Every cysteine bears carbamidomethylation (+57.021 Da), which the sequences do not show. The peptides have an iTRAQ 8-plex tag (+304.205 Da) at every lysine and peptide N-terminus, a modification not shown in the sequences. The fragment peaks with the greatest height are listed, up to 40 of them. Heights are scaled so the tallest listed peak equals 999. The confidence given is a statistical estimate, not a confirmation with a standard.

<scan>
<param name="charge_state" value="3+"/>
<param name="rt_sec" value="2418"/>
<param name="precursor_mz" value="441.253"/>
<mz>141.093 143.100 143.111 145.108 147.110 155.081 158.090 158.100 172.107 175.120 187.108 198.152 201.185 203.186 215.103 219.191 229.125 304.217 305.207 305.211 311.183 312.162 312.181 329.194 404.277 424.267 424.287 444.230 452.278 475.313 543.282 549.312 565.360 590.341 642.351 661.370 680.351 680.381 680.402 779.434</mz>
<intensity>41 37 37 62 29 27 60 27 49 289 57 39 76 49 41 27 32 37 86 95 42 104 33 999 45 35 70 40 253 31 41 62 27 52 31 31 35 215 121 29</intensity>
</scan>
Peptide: FLDVVDPGR (90%)
Chemical formula: C53[13C]7H96N15[15N]O17; Share of listed intensity explained: 66%; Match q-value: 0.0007; Protein match: Spectrin alpha, erythrocytic 1 (SPTA1, A0ABI7X200); Species: Felis catus
Fragment assignments:
175.12,y1 +R
329.19,y3 +PG
543.28,y5 +VD
642.35,y6 +V
452.28,b1 +F
565.36,b2 +L
680.40,b3 +D
158.09,y1-NH3
311.18,y3-H2O
312.16,y3-NH3
424.29,a1
661.37,precursor^2+
155.08,int(PG)
187.11,int(DV-CO)
215.10,int(DV)
305.21,tag ion

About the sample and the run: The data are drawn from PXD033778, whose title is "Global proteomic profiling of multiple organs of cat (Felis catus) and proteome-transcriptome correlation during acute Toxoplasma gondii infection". Derived from Felis catus. Experimental condition: time: 7 days post-infection. The proteins were cleaved with trypsin. Instrument: TripleTOF 5600.